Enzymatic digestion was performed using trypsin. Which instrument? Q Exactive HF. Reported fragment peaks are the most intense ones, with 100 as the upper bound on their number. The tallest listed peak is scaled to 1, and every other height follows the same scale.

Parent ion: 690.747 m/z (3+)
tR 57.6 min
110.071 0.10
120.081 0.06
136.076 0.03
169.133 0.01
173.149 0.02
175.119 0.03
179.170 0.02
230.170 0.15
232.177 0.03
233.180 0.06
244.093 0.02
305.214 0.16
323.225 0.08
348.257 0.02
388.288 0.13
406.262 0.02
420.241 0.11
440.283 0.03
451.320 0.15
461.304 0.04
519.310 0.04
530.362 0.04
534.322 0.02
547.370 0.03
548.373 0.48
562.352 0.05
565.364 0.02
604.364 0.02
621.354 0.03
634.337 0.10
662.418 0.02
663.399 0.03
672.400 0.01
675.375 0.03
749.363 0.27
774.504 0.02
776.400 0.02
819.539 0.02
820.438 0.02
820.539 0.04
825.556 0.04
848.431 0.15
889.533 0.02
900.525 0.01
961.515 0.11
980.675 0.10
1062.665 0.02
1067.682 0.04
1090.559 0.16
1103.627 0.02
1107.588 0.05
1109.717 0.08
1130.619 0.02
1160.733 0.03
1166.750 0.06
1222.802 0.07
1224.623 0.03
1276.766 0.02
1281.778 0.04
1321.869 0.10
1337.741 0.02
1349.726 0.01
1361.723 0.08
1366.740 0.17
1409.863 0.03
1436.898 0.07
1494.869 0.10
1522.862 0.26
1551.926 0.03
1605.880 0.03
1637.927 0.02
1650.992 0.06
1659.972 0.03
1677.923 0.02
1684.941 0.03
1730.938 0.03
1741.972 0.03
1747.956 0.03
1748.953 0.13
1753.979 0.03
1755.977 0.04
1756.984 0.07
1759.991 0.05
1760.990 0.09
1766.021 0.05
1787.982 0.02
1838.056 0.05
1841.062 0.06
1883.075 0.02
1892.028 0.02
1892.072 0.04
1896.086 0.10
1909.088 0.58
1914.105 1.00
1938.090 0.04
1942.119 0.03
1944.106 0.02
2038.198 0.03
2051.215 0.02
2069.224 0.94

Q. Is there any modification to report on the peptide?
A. Yes, this peptide carries a TMTpro tag on the N-terminus, a TMTpro tag on K8 and a TMTpro tag on K10.

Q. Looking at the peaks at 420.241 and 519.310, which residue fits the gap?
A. Between the peaks lies a gap of 99.069, matching valine (V), for which the residue mass is 99.068.

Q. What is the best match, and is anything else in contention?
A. [+304.2071]-DVDDVLEK[+304.2071]PK[+304.2071] (confidence 0.99)

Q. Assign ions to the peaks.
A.
y1 +K[+304.2071] 451.320
y2 +P 548.373
y3 +K[+304.2071] 980.675
y4 +E 1109.717
y5 +L 1222.802
y6 +V 1321.869
y7 +D 1436.898
y8 +D 1551.926
y9 +V 1650.992
b1 +[+304.2071]-D 420.241
b2 +V 519.310
b3 +D 634.337
b4 +D 749.363
b5 +V 848.431
b6 +L 961.515
b7 +E 1090.559
b8 +K[+304.2071] 1522.862
y2-H2O 530.362
a5 820.438
a8 1494.869
internal VLEK[+304.2071] 774.504
tag ion 305.214

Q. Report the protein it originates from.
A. Molybdopterin synthase catalytic subunit (Mocs2, Q6AY59), residues 46 to 55.

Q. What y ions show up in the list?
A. y1, y2, y3, y4, y5, y6, y7, y8 and y9.